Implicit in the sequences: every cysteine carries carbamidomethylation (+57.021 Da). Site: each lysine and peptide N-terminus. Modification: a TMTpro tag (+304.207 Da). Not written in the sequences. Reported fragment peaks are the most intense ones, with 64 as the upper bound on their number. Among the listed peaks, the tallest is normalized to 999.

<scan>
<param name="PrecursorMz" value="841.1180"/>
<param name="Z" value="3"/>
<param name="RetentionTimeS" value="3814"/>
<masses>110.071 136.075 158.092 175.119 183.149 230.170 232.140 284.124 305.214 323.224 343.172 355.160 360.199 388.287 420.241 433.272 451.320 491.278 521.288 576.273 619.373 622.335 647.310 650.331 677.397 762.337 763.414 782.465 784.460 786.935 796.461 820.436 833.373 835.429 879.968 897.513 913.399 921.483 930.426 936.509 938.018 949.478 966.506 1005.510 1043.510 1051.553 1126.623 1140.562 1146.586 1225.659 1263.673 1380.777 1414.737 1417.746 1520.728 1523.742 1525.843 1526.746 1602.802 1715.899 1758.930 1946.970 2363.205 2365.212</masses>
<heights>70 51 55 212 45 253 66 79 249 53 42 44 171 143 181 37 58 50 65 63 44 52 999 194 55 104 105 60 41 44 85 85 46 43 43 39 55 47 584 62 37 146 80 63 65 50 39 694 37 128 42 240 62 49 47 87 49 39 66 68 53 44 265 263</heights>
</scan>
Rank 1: DTELGEKPLPADASEQGR
Match probability: 0.99
Formula: C95[13C]14H179N25[15N]4O38; Monoisotopic mass: 2520.3317 Da; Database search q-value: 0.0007; Source protein: Microtubule-associated protein 1A (Map1a, Q9QYR6); Measured neutral mass: 2520.332 Da; Stretches of unproven order: S14-E15
Assignments: [(175.119, "y1"), (232.140, "y2"), (360.199, "y3"), (576.273, "y5"), (647.310, "y6"), (762.337, "y7"), (833.373, "y8"), (930.426, "y9"), (1043.510, "y10"), (1140.562, "y11"), (786.935, "y12^2+"), (1758.930, "y14"), (879.968, "y14^2+"), (936.509, "y15^2+"), (1051.553, "y17^2+"), (420.241, "b1"), (521.288, "b2"), (650.331, "b3"), (763.414, "b4"), (820.436, "b5"), (949.478, "b6"), (796.461, "b9^2+"), (938.018, "b12^2+"), (158.092, "y1-17"), (343.172, "y3-17"), (913.399, "y9-17"), (622.335, "a3"), (921.483, "a6"), (284.124, "internal-PAD"), (355.160, "internal-PADA"), (619.373, "internal-GEK"), (305.214, "whole tag")]

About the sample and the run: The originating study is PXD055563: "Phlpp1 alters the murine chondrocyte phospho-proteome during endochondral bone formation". The sample material stems from Mus musculus. Sample details: material: chondrocytes; extract: total protein (unenriched); fraction: 04. Enzyme: trypsin. The measurements were made on Orbitrap Fusion Lumos.